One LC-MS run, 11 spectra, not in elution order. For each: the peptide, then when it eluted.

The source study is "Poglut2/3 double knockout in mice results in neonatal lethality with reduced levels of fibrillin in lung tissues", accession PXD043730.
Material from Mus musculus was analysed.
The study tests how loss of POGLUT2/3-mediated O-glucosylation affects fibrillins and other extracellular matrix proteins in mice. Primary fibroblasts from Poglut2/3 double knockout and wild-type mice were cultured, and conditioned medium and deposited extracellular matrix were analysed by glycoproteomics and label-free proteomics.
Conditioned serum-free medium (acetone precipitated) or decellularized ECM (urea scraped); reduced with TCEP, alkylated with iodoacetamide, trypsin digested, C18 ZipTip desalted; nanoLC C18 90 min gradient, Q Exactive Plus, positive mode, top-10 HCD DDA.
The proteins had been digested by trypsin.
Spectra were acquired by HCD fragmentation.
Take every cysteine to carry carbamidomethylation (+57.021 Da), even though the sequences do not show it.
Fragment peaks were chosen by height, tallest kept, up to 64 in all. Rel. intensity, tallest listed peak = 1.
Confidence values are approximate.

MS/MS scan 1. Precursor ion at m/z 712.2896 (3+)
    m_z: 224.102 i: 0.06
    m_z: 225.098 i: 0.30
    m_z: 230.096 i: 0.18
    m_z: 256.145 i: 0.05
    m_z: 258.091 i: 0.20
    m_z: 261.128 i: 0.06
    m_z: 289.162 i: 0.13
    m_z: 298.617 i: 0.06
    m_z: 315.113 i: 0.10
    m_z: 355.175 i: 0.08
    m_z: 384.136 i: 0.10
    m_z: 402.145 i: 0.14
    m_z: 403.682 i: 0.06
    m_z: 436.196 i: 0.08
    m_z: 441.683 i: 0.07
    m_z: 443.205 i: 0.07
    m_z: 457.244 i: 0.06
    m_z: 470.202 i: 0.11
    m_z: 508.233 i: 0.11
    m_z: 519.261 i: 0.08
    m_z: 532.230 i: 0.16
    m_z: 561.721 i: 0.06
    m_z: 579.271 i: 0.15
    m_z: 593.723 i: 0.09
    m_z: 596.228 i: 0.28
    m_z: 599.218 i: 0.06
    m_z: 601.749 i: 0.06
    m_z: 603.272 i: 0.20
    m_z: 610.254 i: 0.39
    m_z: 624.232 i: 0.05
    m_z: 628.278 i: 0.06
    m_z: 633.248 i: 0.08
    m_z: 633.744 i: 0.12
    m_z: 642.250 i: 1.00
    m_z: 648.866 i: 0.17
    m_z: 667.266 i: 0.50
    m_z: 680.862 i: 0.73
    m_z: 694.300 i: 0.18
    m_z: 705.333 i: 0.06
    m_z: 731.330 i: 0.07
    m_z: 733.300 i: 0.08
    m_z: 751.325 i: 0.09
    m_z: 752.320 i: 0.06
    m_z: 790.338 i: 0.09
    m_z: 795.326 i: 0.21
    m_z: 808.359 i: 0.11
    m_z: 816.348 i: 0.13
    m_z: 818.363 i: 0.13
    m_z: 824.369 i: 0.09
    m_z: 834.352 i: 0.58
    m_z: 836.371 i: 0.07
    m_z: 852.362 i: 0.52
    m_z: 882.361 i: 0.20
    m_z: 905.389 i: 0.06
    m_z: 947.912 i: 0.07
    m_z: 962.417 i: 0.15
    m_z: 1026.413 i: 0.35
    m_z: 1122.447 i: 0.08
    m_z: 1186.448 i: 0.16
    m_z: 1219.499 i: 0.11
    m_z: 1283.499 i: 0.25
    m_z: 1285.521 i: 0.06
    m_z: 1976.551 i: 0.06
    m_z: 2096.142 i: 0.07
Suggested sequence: HSPWADGTPCGSSQACM[+15.9949]GGR 99%
Explained peaks: 225.098 -> b2, 230.096 -> internal PC-CO, 258.091 -> internal PC, 289.162 -> y3, 298.617 -> y5^2, 315.113 -> internal PCG, 355.175 -> internal PWA, 402.145 -> internal PCGS, 436.196 -> y4, 441.683 -> y8^2, 470.202 -> internal PWAD, 508.233 -> b4, 532.230 -> y5-CH4SO, 579.271 -> b5, 593.723 -> y11^2, 596.228 -> y5, 603.272 -> y6-CH4SO, 610.254 -> y12-CH4SO^2, 628.278 -> internal PWADGT, 633.248 -> y12-H2O^2, 633.744 -> y12-NH3^2, 642.250 -> y12^2, 667.266 -> y6, 694.300 -> b6, 731.330 -> y7-CH4SO, 733.300 -> b7-H2O, 751.325 -> b7, 795.326 -> y7, 818.363 -> y8-CH4SO, 824.369 -> a8, 834.352 -> b8-H2O, 852.362 -> b8, 882.361 -> y8, 905.389 -> y9-CH4SO, 962.417 -> y10-CH4SO, 1026.413 -> y10, 1122.447 -> y11-CH4SO, 1186.448 -> y11, 1219.499 -> y12-CH4SO, 1283.499 -> y12
Retention time: 34.8 min

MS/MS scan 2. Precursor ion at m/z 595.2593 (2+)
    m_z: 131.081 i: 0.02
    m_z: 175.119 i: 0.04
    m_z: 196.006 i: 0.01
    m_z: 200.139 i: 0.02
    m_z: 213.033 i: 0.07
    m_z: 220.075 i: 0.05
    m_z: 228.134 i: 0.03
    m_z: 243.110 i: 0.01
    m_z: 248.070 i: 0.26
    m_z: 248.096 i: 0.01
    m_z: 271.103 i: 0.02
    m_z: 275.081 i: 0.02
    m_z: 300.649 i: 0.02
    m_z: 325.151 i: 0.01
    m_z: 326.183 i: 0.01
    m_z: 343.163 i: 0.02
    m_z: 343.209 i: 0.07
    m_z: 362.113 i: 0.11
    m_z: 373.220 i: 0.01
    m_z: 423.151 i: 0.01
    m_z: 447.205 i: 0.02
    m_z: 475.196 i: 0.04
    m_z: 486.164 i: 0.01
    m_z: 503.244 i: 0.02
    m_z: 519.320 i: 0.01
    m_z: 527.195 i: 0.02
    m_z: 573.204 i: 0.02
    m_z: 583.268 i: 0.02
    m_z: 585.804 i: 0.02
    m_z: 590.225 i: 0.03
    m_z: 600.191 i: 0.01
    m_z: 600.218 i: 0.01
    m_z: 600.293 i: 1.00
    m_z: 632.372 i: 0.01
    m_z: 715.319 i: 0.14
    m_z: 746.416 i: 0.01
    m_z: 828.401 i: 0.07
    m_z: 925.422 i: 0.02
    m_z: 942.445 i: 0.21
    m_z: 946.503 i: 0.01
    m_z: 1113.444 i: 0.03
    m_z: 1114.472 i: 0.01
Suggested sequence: SCNLDPCPAR 99%
Explained peaks: 175.119 -> y1, 200.139 -> internal NL-CO, 220.075 -> a2, 228.134 -> internal NL, 248.070 -> b2, 275.081 -> internal CN, 300.649 -> y5^2, 326.183 -> y3-NH3, 343.163 -> internal NLD, 343.209 -> y3, 362.113 -> b3, 447.205 -> a4, 475.196 -> b4, 503.244 -> y4, 583.268 -> y5-NH3, 590.225 -> b5, 600.293 -> y5, 715.319 -> y6, 828.401 -> y7, 925.422 -> y8-NH3, 942.445 -> y8
Retention time: 30.5 min

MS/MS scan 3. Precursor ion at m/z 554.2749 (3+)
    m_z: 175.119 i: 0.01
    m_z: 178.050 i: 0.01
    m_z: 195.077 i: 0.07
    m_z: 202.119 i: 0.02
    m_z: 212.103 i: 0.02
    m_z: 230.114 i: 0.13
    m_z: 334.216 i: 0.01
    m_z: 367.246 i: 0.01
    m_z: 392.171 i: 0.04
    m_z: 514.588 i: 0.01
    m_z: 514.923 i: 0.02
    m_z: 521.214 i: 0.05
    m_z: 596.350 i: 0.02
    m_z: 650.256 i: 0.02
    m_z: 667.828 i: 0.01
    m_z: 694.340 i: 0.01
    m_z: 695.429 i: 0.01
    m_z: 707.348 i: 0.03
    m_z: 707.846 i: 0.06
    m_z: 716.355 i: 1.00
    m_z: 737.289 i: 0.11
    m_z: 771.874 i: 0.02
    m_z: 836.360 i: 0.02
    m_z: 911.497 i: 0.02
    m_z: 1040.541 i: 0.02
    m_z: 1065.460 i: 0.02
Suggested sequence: TQPLRQTVSEEGCR 99%
Explained peaks: 175.119 -> y1, 202.119 -> a2, 212.103 -> b2-H2O, 230.114 -> b2, 367.246 -> internal PLR, 392.171 -> y3, 521.214 -> y4, 596.350 -> b5, 650.256 -> y5, 667.828 -> y11^2, 707.348 -> y12-H2O^2, 707.846 -> y12-NH3^2, 716.355 -> y12^2, 737.289 -> y6, 771.874 -> y13-NH3^2, 836.360 -> y7, 1065.460 -> y9
Retention time: 30.1 min

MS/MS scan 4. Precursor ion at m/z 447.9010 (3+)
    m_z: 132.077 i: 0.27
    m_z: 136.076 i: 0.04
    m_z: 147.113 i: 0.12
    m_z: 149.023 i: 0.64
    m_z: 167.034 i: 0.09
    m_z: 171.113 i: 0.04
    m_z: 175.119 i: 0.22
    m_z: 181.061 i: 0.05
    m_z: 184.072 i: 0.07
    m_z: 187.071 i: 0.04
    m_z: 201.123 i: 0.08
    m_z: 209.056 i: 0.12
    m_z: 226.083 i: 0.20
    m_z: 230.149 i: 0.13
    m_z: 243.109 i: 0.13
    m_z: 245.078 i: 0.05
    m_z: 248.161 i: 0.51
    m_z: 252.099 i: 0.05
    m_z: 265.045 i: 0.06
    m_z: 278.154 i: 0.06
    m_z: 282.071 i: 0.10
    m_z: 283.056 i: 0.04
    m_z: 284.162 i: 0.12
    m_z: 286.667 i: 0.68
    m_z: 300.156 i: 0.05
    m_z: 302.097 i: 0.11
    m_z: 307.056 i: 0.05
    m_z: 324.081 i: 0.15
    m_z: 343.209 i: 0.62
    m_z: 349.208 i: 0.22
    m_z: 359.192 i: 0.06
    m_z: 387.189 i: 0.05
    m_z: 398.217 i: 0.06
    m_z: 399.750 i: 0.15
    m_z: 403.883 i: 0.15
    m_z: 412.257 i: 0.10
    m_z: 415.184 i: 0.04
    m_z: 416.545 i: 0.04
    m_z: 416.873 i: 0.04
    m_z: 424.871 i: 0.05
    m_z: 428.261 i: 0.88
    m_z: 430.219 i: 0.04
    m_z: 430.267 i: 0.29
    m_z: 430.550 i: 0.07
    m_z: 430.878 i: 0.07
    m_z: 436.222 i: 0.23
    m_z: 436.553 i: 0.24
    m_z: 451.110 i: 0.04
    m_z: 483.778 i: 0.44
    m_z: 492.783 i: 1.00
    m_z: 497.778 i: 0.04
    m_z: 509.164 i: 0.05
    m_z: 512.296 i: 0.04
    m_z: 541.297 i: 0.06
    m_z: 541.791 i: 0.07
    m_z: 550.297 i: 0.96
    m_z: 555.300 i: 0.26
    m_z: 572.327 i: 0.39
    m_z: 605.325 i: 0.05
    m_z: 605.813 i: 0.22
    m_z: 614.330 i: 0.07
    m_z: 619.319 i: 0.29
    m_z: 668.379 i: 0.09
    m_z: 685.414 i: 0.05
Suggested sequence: NQDEGILPSGRR 99%
Explained peaks: 171.113 -> internal GI, 175.119 -> y1, 187.071 -> internal EG, 226.083 -> b2-NH3, 243.109 -> b2, 245.078 -> internal DE, 278.154 -> y5-NH3^2, 286.667 -> y5^2, 300.156 -> internal EGI, 302.097 -> internal DEG, 343.209 -> y6^2, 398.217 -> internal PSGR, 399.750 -> y7^2, 415.184 -> internal DEGI, 428.261 -> y8^2, 483.778 -> y9-H2O^2, 492.783 -> y9^2, 541.297 -> y10-H2O^2, 550.297 -> y10^2, 555.300 -> y5-NH3, 572.327 -> y5, 605.325 -> y11-H2O^2, 605.813 -> y11-NH3^2, 614.330 -> y11^2, 668.379 -> y6-NH3, 685.414 -> y6
Retention time: 30.8 min

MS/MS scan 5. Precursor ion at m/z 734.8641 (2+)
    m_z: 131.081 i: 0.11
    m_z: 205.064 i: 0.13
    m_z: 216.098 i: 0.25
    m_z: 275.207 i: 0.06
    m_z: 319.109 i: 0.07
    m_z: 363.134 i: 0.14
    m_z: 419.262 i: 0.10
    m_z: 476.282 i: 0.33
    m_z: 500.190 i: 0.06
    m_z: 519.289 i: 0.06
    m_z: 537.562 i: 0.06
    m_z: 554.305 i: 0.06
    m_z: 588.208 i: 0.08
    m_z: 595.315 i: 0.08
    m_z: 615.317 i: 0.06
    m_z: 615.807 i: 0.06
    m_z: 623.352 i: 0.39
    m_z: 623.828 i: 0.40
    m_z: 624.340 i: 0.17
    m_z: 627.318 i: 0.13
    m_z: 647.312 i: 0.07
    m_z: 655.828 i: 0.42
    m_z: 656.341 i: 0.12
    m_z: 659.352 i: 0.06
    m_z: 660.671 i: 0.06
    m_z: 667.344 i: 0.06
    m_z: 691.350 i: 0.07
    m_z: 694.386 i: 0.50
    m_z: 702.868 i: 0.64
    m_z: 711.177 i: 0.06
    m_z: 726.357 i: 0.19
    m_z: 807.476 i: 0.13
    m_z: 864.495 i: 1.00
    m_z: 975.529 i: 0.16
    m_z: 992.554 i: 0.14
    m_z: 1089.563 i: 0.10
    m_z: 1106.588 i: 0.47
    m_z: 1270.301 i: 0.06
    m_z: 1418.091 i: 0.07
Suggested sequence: SAGM[+15.9949]NQGLAFGGSKK 99%
Explained peaks: 131.081 -> a2, 205.064 -> internal GM[+15.9949], 216.098 -> b3, 275.207 -> y2, 319.109 -> internal GM[+15.9949]N, 363.134 -> b4, 419.262 -> y4, 476.282 -> y5, 588.208 -> b6-NH3, 623.352 -> y6, 623.828 -> y13-CH4SO^2, 627.318 -> y12^2, 647.312 -> y13-NH3^2, 655.828 -> y13^2, 659.352 -> y14-CH4SO^2, 691.350 -> y14^2, 694.386 -> y7, 702.868 -> parent-CH4SO^2, 726.357 -> parent-NH3^2, 807.476 -> y8, 864.495 -> y9, 975.529 -> y10-NH3, 992.554 -> y10, 1089.563 -> y11-NH3, 1106.588 -> y11
Retention time: 27.4 min

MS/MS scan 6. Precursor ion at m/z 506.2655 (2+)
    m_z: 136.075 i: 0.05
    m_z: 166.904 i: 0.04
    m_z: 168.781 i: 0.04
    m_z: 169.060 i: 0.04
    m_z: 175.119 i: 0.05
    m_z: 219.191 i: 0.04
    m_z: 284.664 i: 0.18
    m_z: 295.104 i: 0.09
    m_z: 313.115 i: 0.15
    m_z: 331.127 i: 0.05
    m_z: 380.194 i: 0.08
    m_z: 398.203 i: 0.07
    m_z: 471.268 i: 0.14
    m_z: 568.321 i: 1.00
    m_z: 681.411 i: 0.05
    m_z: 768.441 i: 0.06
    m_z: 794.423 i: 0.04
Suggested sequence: EGGSLPPQAR 99%
Explained peaks: 169.060 -> b2-H2O, 175.119 -> y1, 284.664 -> y5^2, 313.115 -> b4-H2O, 331.127 -> b4, 471.268 -> y4, 568.321 -> y5, 681.411 -> y6, 768.441 -> y7
Retention time: 25.8 min

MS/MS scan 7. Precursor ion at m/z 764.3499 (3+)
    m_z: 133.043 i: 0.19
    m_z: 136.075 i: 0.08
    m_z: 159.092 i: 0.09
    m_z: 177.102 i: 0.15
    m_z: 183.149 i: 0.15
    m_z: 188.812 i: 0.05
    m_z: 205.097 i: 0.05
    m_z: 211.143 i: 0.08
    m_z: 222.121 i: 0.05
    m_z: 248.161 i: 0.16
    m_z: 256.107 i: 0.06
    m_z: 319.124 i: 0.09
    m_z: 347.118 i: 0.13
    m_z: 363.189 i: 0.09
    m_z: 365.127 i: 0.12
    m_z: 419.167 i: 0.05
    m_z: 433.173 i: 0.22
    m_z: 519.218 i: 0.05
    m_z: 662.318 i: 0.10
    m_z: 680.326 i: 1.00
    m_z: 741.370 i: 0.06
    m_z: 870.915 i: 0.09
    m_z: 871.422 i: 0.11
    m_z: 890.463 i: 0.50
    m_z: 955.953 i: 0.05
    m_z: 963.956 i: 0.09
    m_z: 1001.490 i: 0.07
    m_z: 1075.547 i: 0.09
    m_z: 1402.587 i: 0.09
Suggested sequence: GFCWCVDKYGQPLPGYDTK 99%
Explained peaks: 133.043 -> imm C(cam), 136.075 -> imm Y, 159.092 -> imm W, 177.102 -> a2, 183.149 -> internal PL-CO, 205.097 -> b2, 211.143 -> internal PL, 248.161 -> y2, 347.118 -> b3-H2O, 363.189 -> y3, 365.127 -> b3, 433.173 -> internal PGYD, 662.318 -> y6-H2O, 680.326 -> y6, 741.370 -> y13^2, 870.915 -> y15^2, 871.422 -> y15^2 M+1, 890.463 -> y8, 963.956 -> y16^2, 1001.490 -> y9-NH3, 1075.547 -> y10
Retention time: 68.1 min

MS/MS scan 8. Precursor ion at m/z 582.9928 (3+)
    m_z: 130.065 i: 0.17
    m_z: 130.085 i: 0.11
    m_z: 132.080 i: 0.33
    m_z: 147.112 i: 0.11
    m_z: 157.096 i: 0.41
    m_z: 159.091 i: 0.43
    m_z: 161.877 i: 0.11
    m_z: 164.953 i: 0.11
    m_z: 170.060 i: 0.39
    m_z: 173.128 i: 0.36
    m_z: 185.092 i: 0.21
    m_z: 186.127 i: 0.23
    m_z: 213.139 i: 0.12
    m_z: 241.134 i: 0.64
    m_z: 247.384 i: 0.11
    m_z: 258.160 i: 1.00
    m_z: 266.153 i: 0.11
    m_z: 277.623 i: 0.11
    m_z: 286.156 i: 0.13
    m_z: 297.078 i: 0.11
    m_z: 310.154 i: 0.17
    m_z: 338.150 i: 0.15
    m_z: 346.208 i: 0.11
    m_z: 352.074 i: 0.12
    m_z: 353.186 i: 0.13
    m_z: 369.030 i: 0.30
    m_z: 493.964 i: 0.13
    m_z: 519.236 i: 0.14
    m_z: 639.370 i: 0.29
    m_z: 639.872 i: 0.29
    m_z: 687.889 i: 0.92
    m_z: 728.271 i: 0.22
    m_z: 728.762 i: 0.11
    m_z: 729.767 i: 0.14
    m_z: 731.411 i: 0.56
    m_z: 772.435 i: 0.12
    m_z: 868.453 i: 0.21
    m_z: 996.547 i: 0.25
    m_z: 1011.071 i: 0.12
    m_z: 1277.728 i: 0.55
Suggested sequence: WVSPPALKDFLFQAK 99%
Explained peaks: 130.085 -> y1-NH3, 147.112 -> y1, 157.096 -> internal SP-CO, 159.091 -> imm W, 185.092 -> internal SP, 258.160 -> a2, 286.156 -> b2, 346.208 -> y3, 639.370 -> y11^2, 639.872 -> y11^2 M+1, 687.889 -> y12^2, 731.411 -> y13^2, 772.435 -> y14-NH3^2, 868.453 -> y7, 996.547 -> y8, 1277.728 -> y11
Retention time: 81.3 min

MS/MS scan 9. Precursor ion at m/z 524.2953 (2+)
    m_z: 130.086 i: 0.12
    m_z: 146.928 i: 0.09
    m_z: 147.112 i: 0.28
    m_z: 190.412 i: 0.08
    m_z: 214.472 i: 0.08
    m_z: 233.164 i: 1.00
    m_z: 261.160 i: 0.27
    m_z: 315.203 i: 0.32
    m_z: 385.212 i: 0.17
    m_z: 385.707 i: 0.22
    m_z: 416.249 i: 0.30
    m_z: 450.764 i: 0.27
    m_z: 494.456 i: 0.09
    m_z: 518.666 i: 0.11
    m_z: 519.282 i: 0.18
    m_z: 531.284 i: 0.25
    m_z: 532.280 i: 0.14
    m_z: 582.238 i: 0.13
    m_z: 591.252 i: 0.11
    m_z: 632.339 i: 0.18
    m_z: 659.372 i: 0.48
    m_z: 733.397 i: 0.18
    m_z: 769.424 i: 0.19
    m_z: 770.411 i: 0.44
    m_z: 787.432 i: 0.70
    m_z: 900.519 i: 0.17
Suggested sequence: FLQKDTPAK 99%
Explained peaks: 130.086 -> y1-NH3, 147.112 -> y1, 233.164 -> a2, 261.160 -> b2, 315.203 -> y3, 385.212 -> y7-H2O^2, 385.707 -> y7-NH3^2, 416.249 -> y4, 450.764 -> y8^2, 531.284 -> y5, 632.339 -> b5, 659.372 -> y6, 733.397 -> b6, 769.424 -> y7-H2O, 770.411 -> y7-NH3, 787.432 -> y7, 900.519 -> y8
Retention time: 21.6 min

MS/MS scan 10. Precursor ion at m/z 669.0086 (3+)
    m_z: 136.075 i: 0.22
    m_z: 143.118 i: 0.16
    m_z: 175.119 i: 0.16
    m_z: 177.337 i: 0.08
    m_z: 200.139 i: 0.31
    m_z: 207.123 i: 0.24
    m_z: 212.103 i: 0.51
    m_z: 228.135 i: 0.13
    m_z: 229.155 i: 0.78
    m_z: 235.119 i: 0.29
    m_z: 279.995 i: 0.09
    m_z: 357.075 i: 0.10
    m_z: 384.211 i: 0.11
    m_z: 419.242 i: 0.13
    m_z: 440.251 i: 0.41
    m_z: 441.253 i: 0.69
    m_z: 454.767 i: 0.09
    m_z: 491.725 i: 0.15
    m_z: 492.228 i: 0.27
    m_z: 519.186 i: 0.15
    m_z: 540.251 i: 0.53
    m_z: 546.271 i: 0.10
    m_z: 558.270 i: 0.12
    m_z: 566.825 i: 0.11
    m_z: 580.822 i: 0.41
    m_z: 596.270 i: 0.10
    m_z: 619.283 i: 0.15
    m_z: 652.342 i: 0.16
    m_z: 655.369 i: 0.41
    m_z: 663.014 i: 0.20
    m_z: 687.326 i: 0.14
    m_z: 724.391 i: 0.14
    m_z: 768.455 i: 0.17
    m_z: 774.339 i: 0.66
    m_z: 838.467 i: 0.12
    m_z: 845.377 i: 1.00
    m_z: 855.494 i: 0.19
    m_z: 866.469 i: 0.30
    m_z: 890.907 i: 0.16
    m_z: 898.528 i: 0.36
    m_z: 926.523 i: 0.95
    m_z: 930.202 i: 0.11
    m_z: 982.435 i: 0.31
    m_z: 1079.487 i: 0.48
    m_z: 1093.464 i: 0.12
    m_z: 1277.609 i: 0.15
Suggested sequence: NRVWVISAPHASEGYYR 99%
Explained peaks: 136.075 -> imm Y, 175.119 -> y1, 207.123 -> internal PH-CO, 235.119 -> internal PH, 419.242 -> b7-H2O^2, 454.767 -> b8-H2O^2, 491.725 -> y8^2, 540.251 -> y9^2, 558.270 -> y4, 580.822 -> b10^2, 619.283 -> y11^2, 655.369 -> b5, 663.014 -> parent-H2O^3, 768.455 -> b6, 774.339 -> y6, 838.467 -> b7-NH3, 845.377 -> y7, 855.494 -> b7, 898.528 -> a8, 926.523 -> b8, 982.435 -> y8, 1079.487 -> y9
Retention time: 53.4 min

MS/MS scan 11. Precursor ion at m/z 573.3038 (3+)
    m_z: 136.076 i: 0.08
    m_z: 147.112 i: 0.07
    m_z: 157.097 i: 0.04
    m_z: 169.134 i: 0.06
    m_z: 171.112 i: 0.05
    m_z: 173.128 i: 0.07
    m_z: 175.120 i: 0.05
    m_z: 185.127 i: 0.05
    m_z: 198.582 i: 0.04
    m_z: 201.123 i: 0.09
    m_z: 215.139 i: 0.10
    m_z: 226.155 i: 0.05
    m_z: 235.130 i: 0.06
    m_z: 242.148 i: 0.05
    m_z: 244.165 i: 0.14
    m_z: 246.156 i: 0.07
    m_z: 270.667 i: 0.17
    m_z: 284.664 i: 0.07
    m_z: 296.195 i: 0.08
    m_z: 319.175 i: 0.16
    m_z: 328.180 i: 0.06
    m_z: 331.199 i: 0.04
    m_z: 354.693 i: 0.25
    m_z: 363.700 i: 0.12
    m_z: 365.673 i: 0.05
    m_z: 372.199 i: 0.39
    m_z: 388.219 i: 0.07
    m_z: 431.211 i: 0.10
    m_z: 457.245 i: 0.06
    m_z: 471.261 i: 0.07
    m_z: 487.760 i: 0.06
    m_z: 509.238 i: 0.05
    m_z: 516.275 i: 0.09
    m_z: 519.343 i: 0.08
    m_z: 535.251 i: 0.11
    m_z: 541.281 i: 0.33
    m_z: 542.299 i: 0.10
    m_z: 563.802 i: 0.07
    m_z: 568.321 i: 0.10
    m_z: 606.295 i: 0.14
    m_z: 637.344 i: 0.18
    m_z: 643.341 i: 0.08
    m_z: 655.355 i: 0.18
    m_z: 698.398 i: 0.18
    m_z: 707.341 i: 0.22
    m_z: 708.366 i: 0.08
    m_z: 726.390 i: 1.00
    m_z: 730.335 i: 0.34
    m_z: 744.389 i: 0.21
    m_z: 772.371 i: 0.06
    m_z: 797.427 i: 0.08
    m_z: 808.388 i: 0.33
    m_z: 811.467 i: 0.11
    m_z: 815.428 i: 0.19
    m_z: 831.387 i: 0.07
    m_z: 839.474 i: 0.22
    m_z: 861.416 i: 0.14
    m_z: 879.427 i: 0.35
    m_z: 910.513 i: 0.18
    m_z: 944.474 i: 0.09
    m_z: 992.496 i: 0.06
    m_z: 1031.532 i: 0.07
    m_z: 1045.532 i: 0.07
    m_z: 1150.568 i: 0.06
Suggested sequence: RSQPVSAIATTAM[+15.9949]GSPK 99%
Explained peaks: 147.112 -> y1, 157.097 -> y3-H2O^2, 185.127 -> internal AI, 226.155 -> y2-H2O, 235.130 -> b4^2, 244.165 -> y2, 284.664 -> b5^2, 319.175 -> b6-H2O^2, 328.180 -> b6^2, 331.199 -> y3, 354.693 -> b7-H2O^2, 363.700 -> b7^2, 372.199 -> b3, 388.219 -> y4, 431.211 -> y9-H2O^2, 535.251 -> y5, 568.321 -> b5, 606.295 -> y6, 637.344 -> b6-H2O, 643.341 -> y7-CH4SO, 655.355 -> b6, 698.398 -> a7, 707.341 -> y7, 726.390 -> b7, 744.389 -> y8-CH4SO, 808.388 -> y8, 815.428 -> y9-CH4SO, 839.474 -> b8, 861.416 -> y9-H2O, 879.427 -> y9, 910.513 -> b9, 1045.532 -> y11-H2O, 1150.568 -> y12
Retention time: 34.8 min